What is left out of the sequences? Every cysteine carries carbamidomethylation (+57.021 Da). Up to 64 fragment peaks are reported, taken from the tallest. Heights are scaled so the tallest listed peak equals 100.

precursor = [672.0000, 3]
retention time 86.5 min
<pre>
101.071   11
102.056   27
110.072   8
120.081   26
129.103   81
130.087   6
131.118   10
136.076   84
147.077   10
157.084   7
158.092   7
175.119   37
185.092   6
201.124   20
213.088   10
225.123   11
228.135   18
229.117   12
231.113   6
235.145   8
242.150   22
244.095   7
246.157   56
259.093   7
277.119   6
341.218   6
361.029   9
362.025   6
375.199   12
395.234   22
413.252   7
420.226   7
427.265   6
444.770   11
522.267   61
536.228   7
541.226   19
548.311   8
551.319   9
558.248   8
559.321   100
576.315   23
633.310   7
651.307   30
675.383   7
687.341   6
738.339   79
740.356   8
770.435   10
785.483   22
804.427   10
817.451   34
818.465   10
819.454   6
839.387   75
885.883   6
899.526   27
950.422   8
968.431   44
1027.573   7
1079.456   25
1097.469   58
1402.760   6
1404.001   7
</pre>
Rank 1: LQKGGLGYVEETSEFEAR via the M+1 peak, fairly confident, 90%
Molecular formula: C88H137N23O31; Intensity explained: 59%; Protein match: Tyrosine-protein kinase BAZ1B (BAZ1B, Q9UIG0); Protein positions: 1066-1083; Protein's organism: Homo sapiens; Observed mass: 2012.978 Da (M+1 peak); Order not shown by the fragments: L1-Q2, K3-G4, G5-Y8
Annotation: 101.07 is Q immonium; 102.06 is E immonium; 120.08 is F immonium; 136.08 is Y immonium; 158.09 is y1-NH3; 175.12 is y1; 201.12 is int(VE-CO); 225.12 is b2-NH3; 228.14 is int(GGL); 229.12 is int(VE); 242.15 is b2; 246.16 is y2; 259.09 is int(EE); 277.12 is int(EF); 375.20 is y3; 427.27 is b4; 522.27 is y4; 651.31 is y5; 738.34 is y6; 817.45 is b8; 839.39 is y7; 950.42 is y8-H2O; 968.43 is y8; 1079.46 is y9-H2O; 1097.47 is y9

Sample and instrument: Taxon: Homo sapiens. The sample: material: peripheral blood mononuclear cells; treatment: inflammatory stimulation plus dexamethasone; extract: nuclear proteins; method: Q Exactive LC-MS/MS. Cleavage enzyme: trypsin. Ion dissociation was performed by HCD.